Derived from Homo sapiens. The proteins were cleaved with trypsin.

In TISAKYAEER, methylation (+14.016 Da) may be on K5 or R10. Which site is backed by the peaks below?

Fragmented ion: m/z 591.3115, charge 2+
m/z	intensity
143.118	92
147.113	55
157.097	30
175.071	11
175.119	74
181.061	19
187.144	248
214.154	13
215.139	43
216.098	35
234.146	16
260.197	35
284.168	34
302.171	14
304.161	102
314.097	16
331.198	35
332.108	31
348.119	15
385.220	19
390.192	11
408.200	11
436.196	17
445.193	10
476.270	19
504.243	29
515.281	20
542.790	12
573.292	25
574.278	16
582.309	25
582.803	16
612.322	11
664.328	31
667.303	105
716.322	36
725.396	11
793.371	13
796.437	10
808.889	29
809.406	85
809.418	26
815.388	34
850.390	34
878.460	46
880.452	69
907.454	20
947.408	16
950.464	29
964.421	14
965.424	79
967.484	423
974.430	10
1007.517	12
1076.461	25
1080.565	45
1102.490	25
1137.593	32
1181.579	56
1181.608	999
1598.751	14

The modification must be on K5, not on R10, to fit y_1+ at 175.119, y_2+ at 304.161 and y_5+ at 667.303. The modification is located at K5, i.e. TISAK[+14.0157]YAEER.

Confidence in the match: strong
Annotation: y_1+ +R at 175.119, y_2+ +E at 304.161, y_4+ +AE at 504.243, y_5+ +Y at 667.303, y_6+ +K[+14.0157] at 809.418, y_7+ +A at 880.452, y_8+ +S at 967.484, y_9+ +I at 1080.565, b_2+ +TI at 215.139, b_3+ +S at 302.171, b_8+ at 878.460, y_8-NH3+ at 950.464, a_2+ at 187.144, precursor-H2O++ at 582.309, precursor-NH3++ at 582.803, precursor+ at 1181.608